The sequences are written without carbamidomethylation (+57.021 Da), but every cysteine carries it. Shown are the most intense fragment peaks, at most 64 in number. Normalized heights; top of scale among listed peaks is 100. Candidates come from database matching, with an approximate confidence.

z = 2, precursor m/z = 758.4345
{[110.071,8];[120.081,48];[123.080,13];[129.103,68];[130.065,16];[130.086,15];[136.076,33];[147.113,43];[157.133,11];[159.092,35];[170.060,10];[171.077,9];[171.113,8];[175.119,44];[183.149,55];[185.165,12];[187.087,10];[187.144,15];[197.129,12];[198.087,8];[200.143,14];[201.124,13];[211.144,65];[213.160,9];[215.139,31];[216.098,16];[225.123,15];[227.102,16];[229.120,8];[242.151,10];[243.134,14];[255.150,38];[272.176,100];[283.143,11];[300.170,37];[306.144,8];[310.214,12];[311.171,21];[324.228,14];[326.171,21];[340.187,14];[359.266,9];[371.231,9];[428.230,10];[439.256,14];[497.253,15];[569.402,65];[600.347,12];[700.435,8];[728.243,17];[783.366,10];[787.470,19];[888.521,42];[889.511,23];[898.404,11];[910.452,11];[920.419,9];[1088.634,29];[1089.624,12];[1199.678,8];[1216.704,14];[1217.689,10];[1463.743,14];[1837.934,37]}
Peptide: WLQSITSMPILVK
P(correct): 99%
Chemical formula: C71H118N16O18S | Calculated monoisotopic mass: 1514.8531 Da | Precursor mass error: +0.9 ppm | Intensity explained: 40% | Bonds covered: 8 of 12 | Protein: (S)-2-hydroxy-acid oxidase (LOC100842068, I1GMI4) | Position in protein: 219-231
Marked peaks: 272.176 (a2), 129.103 (y1-H2O), 569.402 (y5), 147.113 (y1), 888.521 (y8), 300.170 (b2), 159.092 (imm(W)), 1088.634 (y10), 787.470 (y7), 130.086 (y1-NH3), 497.253 (b4-H2O), 1216.704 (y11), 324.228 (int(PIL)), 600.347 (y11-NH3 2+), 428.230 (b3), 359.266 (y3), 1199.678 (y11-NH3), 700.435 (y6)

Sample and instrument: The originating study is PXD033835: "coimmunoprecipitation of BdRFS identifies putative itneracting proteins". Sample species: Brachypodium distachyon. The proteins had been digested by trypsin. Instrument: Q Exactive HF. Multiply charged fragments may be listed at their singly charged m/z, since the data were charge-deconvoluted.